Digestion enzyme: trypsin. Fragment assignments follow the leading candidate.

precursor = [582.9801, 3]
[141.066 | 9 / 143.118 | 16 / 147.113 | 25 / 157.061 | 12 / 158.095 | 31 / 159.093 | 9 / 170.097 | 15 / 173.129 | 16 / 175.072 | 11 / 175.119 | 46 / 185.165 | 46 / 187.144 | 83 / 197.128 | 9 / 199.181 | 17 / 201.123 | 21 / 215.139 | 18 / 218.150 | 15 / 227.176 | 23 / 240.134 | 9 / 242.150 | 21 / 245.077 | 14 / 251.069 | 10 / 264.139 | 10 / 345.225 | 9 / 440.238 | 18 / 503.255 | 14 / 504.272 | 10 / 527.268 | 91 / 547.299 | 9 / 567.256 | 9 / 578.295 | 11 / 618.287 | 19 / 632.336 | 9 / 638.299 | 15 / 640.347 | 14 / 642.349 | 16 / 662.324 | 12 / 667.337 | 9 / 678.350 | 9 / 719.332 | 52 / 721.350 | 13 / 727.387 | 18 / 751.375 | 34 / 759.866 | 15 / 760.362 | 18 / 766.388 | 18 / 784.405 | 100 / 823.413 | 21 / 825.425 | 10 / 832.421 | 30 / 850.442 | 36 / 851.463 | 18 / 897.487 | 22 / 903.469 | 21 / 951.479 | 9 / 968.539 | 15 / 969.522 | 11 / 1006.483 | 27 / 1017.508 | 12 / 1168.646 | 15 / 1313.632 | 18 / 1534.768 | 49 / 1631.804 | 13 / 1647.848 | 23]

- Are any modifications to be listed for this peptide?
  Nope.

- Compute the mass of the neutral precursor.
  Computed: 1745.918 Da. Method: (m/z − 1.00728) × 3.

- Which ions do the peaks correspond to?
  158.095 (y1-NH3+), 173.129 (int SL-CO), 175.119 (y1+), 185.165 (a2+), 201.123 (int SL), 242.150 (int AIG), 264.139 (y5++), 440.238 (y4+), 527.268 (y5+), 640.347 (y6+), 727.387 (y7+), 766.388 (y8-H2O+), 784.405 (y8+), 832.421 (b9-H2O+), 850.442 (b9+), 897.487 (y9+), 968.539 (y10+), 1168.646 (y12+), 1534.768 (y16+), 1647.848 (y17+)

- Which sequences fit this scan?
  VLGGDHSLAIGSISGHAR
Match confidence: 99%

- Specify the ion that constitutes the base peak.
  The peak at m/z 784.405 comes from y8+, that is, the last 8 residues (GSISGHAR), charge 1+.